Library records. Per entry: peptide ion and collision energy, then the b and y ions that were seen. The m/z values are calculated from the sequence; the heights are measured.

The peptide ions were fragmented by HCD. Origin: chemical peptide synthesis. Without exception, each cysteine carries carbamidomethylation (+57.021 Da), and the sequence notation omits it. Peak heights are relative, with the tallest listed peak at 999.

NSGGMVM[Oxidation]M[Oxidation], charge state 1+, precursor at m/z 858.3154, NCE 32
166.053 90 y1
202.082 68 b2
313.089 999 y2
316.125 128 b4
412.157 288 y3
447.166 130 b5
546.234 59 b6

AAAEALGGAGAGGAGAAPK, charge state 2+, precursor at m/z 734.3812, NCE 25
143.081 30 b2
147.113 14 y1
214.119 68 b3
244.166 257 y2
315.203 76 y3
343.161 161 b4
414.198 325 b5
443.261 51 y5
514.298 20 y6
527.282 272 b6
527.786 33 y14++
563.304 22 y15++
571.320 51 y7
584.304 100 b7
627.826 43 y16++
628.341 193 y8
641.325 91 b8
663.344 32 y17++
699.378 77 y9
712.362 129 b9
756.400 397 y10
769.384 37 b10
827.437 123 y11
840.421 54 b11
884.458 332 y12
897.442 16 b12
941.480 999 y13
1025.501 18 b14
1054.564 301 y14
1082.522 9 b15
1125.601 117 y15
1153.560 23 b16
1224.597 66 b17
1254.644 14 y16
1325.681 8 y17

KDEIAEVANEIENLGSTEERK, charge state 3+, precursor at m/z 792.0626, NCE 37
147.113 178 y1
244.129 153 b2
303.214 134 y2
373.172 97 b3
403.704 61 y7++
432.257 180 y3
486.256 147 b4
550.267 147 b10++
557.293 112 b5
561.299 58 y4
662.347 289 y5
686.336 266 b6
749.379 206 y6
785.404 301 b7
806.400 999 y7
856.441 284 b8
919.484 207 y8
970.484 145 b9
1033.527 293 y9
1036.487 42 b19++
1099.527 299 b10
1162.570 383 y10
1275.654 119 y11
1404.697 56 y12
1518.740 66 y13

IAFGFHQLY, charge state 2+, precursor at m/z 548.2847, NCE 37
182.081 533 y1
185.128 999 b2
295.165 72 y2
332.197 16 b3
389.218 28 b4
423.224 82 y3
456.224 17 y7++
560.283 703 y4
673.346 77 b6
707.351 56 y5
764.373 239 y6
801.404 303 b7
911.441 256 y7
914.488 16 b8
982.478 248 y8

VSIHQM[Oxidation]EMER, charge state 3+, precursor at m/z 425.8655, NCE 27
175.119 73 y1
187.108 75 b2
283.158 7 b5++
304.162 39 y2
356.676 4 b6++
420.173 10 y6++
435.202 75 y3
437.251 5 b4
488.702 764 y7++
545.244 230 y8++
551.239 4 b9++
564.245 68 y4
588.760 999 y9++
711.280 87 y5
839.339 195 y6
976.398 61 y7

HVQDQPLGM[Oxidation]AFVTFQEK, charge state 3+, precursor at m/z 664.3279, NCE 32
147.113 30 y1
237.135 109 b2
276.155 41 y2
304.643 131 b5++
353.169 198 b6++
365.193 32 b3
404.214 86 y3
409.711 65 b7++
438.222 195 b8++
480.220 85 b4
511.740 108 b9++
547.258 36 b10++
551.282 180 y4
587.284 9 y10++
608.279 999 b5
652.330 375 y5
692.352 42 y12++
705.331 13 b6
751.398 367 y6
818.416 164 b7
858.414 27 b15++
875.437 294 b8
898.467 298 y7
969.504 222 y8
1022.472 65 b9
1093.510 93 b10
1116.539 23 y9
1173.561 167 y10
1240.578 13 b11
1286.645 14 y11

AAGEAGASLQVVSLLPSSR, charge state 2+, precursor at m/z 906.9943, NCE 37
143.081 108 b2
175.119 120 y1
200.103 209 b3
262.151 40 y2
329.146 165 b4
349.183 41 y3
400.183 34 b5
446.236 999 y4
457.204 77 b6
528.241 57 b7
559.320 354 y5
615.273 36 b8
672.404 149 y6
728.357 30 b9
759.436 551 y7
856.416 31 b10
858.504 592 y8
955.484 10 b11
957.573 479 y9
1085.631 550 y10
1198.715 321 y11
1285.747 607 y12
1356.785 178 y13
1413.806 456 y14
1484.843 204 y15

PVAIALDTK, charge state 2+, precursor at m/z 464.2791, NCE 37
147.113 350 y1
197.128 464 b2
248.160 531 y2
268.166 891 b3
476.271 999 y4
547.309 256 y5
660.393 119 y6
731.430 372 y7
781.445 244 b8
830.498 121 y8

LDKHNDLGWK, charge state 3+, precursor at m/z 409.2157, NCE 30
147.113 846 y1
229.118 195 b2
247.640 38 b4++
304.661 83 b5++
333.192 335 y2
362.175 309 b6++
390.214 655 y3
418.717 32 b7++
435.217 851 y7++
494.272 26 b4
499.264 372 y8++
503.298 671 y4
556.778 999 y9++
608.315 39 b5
618.325 273 y5
723.342 313 b6
732.367 537 y6
869.426 617 y7
893.448 80 b8

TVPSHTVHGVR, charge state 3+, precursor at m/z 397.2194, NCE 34
175.119 308 y1
201.123 277 b2
234.638 159 y4++
274.187 39 y2
331.209 333 y3
334.696 83 y6++
403.225 755 y7++
446.741 594 y8++
468.268 545 y4
495.267 535 y9++
522.267 46 b5
567.336 577 y5
668.384 999 y6
805.443 202 y7
892.475 195 y8